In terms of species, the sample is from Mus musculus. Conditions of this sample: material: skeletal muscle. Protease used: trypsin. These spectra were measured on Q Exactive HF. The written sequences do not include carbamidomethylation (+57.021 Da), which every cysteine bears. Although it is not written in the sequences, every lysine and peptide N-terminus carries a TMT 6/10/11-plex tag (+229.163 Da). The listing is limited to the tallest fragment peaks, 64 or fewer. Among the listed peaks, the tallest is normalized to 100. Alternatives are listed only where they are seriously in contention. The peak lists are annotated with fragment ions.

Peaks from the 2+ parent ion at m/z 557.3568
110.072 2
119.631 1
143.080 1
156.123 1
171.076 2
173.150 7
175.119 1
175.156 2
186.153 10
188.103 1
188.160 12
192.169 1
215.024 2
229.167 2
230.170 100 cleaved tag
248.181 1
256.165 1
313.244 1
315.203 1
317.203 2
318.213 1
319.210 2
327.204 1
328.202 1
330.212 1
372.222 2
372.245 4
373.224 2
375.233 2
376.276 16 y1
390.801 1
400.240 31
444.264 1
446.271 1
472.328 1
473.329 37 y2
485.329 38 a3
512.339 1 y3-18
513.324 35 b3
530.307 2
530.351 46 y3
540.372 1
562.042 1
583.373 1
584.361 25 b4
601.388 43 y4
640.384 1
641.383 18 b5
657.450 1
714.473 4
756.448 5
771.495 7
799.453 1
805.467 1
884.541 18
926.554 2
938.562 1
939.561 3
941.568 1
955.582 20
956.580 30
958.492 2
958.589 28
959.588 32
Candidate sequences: {"VSPAGPK": "80%", "another sequence or form": "20%"}
Observed mass: 1112.699 Da